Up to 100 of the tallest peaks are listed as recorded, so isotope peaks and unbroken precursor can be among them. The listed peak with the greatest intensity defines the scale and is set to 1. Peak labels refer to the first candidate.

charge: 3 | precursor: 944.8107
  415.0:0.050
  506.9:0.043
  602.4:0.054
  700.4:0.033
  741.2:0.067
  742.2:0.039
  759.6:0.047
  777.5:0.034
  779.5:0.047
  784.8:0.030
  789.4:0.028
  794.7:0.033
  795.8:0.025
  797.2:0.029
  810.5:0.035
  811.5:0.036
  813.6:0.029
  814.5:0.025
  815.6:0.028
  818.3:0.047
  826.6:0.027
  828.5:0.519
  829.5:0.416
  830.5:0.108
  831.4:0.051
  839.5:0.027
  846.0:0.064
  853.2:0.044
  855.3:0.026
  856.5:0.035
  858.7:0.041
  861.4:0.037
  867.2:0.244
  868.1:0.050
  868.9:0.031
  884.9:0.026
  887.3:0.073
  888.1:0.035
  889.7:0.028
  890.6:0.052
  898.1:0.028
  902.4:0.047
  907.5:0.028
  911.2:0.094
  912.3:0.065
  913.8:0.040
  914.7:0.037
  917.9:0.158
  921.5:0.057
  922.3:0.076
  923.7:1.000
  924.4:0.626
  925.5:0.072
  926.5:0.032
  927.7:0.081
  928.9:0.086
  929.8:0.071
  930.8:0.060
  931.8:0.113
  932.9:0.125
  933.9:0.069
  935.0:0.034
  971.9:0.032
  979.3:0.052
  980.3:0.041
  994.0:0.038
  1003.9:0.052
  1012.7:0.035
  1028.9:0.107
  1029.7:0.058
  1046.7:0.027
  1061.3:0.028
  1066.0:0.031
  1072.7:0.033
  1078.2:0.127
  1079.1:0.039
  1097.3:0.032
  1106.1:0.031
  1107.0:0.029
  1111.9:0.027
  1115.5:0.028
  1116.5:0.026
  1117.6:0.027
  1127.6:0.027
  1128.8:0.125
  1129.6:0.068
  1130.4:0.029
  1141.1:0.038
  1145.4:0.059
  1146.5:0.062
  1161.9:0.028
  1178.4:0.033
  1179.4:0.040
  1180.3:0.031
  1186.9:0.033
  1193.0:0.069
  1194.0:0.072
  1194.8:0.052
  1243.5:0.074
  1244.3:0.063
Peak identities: 924.4 y8-NH3+; 828.5 y7+; 867.2 y22+++; 1078.2 y18++; 1128.8 y19++; 1028.9 y17++; 911.2 b15++; 925.5 y8-NH3+ iso1; 602.4 y5+; 777.5 b7+; 1127.6 y10+
Interpretation: YALTQTVVDKEM[Oxidation]YFDAIPERPTTK
How sure: 99%
PTMs: oxidation on M12
Theoretical neutral mass: 2831.4051 Da
Mass error: +1.8 ppm
Cleavages seen: 8 of 23
Neutral mass: 2831.410 Da

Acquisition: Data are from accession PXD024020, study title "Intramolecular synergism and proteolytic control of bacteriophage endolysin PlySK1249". The study covers Streptococcus agalactiae FSL S3-026 and Streptococcus dysgalactiae subsp. equisimilis SK1249. Cleavage enzyme: trypsin. Expect fragment mass errors of up to 0.5 m/z.